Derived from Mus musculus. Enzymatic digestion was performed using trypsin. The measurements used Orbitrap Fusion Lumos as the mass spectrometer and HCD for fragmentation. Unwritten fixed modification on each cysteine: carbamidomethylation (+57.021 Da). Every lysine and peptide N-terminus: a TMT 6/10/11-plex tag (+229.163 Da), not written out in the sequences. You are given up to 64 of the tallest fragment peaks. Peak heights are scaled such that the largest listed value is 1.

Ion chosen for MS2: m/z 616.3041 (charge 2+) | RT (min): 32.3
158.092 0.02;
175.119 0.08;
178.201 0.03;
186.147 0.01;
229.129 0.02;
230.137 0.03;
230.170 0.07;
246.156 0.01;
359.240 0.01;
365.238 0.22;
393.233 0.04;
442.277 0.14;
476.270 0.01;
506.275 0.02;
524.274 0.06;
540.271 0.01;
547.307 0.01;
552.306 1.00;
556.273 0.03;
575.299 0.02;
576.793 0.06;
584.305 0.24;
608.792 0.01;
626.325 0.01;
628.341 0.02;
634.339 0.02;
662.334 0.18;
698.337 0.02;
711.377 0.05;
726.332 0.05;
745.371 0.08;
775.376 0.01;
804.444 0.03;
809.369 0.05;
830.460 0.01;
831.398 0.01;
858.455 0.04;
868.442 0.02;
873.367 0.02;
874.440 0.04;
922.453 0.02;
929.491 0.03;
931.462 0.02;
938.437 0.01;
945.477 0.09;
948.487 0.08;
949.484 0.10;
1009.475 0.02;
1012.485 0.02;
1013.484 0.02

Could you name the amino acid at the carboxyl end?
Arginine, R.

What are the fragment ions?
y1 +R = 175.119, y2 +A = 246.156, y3 +I = 359.240, y4 +M(+15.99) = 506.275, b1 +Y = 393.233, b2 +M(+15.99) = 540.271, b4 +AD = 726.332, b5 +M(+15.99) = 873.367, y1-NH3 = 158.092, y2-NH3 = 229.129, y4-CH4SO = 442.277, y6-CH4SO = 628.341, y7-CH4SO = 775.376, b2-CH4SO = 476.270, b3-CH4SO = 547.307, b4-CH4SO = 662.334, b5-CH4SO = 809.369, b6-CH4SO = 922.453, a1 = 365.238, a4 = 698.337, p-CH4SO^2 = 584.305, intact tag = 230.170

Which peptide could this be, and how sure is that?
YM(+15.99)ADM(+15.99)IAR (0.99)

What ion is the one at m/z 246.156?
The peak at m/z 246.156 is assigned to y2, which represents the last 2 residues (AR), charge 1+.

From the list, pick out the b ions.
b1, b2, b4 and b5.

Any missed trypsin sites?
No.